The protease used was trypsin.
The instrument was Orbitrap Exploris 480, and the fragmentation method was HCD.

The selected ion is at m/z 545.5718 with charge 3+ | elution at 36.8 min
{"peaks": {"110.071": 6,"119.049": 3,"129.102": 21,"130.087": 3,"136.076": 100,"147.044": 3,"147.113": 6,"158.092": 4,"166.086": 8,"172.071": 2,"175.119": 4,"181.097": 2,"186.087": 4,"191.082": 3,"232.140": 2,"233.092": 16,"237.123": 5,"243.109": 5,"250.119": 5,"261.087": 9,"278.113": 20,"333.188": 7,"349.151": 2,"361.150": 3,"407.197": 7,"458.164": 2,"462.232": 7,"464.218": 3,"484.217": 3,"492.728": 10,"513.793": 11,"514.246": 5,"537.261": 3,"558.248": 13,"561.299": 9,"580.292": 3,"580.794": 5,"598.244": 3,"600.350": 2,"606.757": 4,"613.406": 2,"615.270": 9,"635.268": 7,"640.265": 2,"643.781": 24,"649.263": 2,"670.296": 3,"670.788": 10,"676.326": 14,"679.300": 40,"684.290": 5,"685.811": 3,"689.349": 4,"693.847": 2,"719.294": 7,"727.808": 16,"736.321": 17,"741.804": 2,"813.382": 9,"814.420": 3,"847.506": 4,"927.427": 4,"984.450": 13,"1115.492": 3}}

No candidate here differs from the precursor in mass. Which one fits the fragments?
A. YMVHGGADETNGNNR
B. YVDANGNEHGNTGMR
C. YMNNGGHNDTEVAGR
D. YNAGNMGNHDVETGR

Option: D; peptide: YNAGNMGNHDVETGR.

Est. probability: 99%
What each peak is:
- immonium H, 110.071
- immonium Y, 136.076
- y1-NH3, 158.092
- GN internal, 172.071
- y1, 175.119
- NA internal, 186.087
- y2, 232.140
- NAG internal, 243.109
- a2, 250.119
- b2-NH3, 261.087
- b2, 278.113
- y3, 333.188
- b3, 349.151
- y7^2+, 407.197
- y4, 462.232
- y8^2+, 464.218
- y9-NH3^2+, 484.217
- y9^2+, 492.728
- y10^2+, 558.248
- y5, 561.299
- y11-NH3^2+, 606.757
- y11^2+, 615.270
- y12-NH3^2+, 635.268
- y12^2+, 643.781
- y13-H2O^2+, 670.296
- y13-NH3^2+, 670.788
- y6, 676.326
- y13^2+, 679.300
- y14-NH3^2+, 727.808
- y14^2+, 736.321
- y7, 813.382
- y8, 927.427
- y9, 984.450
- y10, 1115.492